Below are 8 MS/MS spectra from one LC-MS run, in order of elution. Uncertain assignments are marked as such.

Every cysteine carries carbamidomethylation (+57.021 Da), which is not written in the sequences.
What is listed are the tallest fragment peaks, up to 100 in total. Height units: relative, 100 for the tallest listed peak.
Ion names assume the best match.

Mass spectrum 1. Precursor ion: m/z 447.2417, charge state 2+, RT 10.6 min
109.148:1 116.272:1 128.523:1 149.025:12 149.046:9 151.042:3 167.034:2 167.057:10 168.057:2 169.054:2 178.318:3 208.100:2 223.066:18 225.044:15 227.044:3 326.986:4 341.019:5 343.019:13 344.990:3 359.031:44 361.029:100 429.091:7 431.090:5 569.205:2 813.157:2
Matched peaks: no assignments
Interpretation: no reliable match

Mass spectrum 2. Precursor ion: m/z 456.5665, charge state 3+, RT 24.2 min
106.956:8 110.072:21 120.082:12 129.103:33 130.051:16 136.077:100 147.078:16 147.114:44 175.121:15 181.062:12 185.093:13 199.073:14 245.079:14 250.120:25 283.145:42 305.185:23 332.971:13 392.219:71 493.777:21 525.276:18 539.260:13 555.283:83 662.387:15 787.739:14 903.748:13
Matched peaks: no assignments
Interpretation: unassigned

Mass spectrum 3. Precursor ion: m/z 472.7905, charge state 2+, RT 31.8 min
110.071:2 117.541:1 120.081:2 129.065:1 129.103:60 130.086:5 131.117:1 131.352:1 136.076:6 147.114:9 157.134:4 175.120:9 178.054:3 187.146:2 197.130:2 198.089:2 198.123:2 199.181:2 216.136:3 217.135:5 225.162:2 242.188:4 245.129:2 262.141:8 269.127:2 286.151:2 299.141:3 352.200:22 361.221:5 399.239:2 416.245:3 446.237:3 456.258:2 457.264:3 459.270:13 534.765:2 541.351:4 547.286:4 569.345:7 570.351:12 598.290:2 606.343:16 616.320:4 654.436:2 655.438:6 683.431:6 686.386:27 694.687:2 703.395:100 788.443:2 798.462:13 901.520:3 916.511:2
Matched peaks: no assignments
Interpretation: none found

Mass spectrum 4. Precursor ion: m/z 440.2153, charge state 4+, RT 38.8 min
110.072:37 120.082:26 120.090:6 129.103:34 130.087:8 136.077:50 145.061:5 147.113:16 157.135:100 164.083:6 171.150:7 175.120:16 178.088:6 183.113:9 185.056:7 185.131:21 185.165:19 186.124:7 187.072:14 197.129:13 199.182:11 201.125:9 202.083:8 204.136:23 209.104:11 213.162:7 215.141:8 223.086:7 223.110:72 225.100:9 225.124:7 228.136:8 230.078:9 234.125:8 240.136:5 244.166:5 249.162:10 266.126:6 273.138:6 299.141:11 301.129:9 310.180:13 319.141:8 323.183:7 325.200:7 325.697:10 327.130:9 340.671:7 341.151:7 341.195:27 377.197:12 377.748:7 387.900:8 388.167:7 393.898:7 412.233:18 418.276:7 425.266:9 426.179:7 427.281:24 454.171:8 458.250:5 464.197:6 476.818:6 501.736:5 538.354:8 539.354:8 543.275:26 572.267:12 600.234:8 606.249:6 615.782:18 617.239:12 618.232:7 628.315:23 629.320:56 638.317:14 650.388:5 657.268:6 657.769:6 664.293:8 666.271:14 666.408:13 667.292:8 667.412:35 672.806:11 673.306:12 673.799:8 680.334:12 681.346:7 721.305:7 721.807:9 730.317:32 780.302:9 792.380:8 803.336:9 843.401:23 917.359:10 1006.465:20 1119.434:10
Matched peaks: no assignments
Interpretation: unassigned

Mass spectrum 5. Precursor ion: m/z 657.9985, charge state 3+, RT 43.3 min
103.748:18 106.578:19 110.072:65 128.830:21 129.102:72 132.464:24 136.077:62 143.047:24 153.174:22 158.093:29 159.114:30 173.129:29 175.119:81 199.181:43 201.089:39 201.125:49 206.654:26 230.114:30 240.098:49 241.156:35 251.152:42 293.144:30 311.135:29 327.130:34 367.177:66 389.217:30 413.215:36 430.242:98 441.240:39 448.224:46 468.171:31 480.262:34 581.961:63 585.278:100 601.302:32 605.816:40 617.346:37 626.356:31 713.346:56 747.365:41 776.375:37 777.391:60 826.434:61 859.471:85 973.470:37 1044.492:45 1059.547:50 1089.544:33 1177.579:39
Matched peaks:
* 110.072 = immonium H
* 136.077 = immonium Y
* 158.093 = y1-NH3
* 175.119 = y1
* 230.114 = b2
* 293.144 = y5^2+
* 367.177 = b3
* 448.224 = y4
* 480.262 = b4
* 585.278 = y5
* 713.346 = y6
* 777.391 = b7-H2O
* 826.434 = y7
* 1177.579 = y10
Interpretation: TQHLSVETSYLQHESGR
Est. probability: 90%

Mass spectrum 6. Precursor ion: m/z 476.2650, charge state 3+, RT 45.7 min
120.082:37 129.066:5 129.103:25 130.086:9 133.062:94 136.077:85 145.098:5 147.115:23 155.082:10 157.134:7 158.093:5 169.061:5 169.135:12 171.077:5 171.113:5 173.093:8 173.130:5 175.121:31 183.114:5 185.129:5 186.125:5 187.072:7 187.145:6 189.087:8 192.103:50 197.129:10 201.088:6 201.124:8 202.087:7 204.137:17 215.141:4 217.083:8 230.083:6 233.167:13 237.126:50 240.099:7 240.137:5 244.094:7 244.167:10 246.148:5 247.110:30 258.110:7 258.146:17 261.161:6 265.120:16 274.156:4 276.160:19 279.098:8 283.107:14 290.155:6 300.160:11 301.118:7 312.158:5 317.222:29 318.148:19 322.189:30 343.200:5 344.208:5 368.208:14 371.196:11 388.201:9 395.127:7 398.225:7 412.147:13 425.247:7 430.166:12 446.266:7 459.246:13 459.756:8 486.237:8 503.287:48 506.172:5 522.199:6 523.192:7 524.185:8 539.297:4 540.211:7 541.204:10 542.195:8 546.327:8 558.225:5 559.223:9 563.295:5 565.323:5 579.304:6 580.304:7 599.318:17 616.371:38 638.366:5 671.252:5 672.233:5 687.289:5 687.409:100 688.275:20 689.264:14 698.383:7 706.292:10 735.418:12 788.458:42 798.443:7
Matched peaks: no assignments
Interpretation: unidentified

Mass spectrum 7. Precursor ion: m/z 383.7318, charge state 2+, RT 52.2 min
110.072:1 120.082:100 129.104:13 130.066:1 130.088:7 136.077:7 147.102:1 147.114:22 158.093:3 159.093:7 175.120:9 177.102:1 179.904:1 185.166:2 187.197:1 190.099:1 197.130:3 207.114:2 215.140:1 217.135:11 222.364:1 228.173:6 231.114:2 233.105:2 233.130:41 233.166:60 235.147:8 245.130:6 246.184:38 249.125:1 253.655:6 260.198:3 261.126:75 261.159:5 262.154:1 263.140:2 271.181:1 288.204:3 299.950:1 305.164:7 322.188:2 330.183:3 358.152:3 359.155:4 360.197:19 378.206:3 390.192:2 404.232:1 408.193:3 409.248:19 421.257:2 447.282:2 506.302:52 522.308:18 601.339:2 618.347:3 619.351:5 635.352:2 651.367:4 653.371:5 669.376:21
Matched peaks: no assignments
Interpretation: not identified

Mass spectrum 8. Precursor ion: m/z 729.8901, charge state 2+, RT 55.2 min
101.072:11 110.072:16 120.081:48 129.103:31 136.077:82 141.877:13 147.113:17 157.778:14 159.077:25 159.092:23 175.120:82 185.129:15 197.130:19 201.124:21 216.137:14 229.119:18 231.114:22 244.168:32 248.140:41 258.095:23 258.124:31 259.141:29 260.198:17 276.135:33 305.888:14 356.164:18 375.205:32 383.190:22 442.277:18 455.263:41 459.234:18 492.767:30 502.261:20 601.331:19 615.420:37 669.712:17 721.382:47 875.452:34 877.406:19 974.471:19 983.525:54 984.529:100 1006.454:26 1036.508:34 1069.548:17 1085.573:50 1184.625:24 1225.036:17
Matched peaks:
* 101.072 = a1
* 120.081 = immonium F
* 129.103 = y1-H2O
* 147.113 = y1
* 244.168 = y2
* 248.140 = a2
* 258.124 = b2-H2O
* 276.135 = b2
* 375.205 = b3
* 502.261 = y5
* 601.331 = y6
* 721.382 = parent-NH3^2+
* 983.525 = y10
Interpretation: QFVTPADVVSGNPK
Est. probability: 90%

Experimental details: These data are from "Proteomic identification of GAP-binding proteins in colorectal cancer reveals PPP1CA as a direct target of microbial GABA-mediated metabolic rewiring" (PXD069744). Biological source: Homo sapiens. The sample: strain: RKO; material: cell lysate; health: colorectal cancer; treatment: glyceraldehyde 3-phosphate. Digestion: trypsin. These are HCD spectra acquired on Orbitrap Fusion Lumos.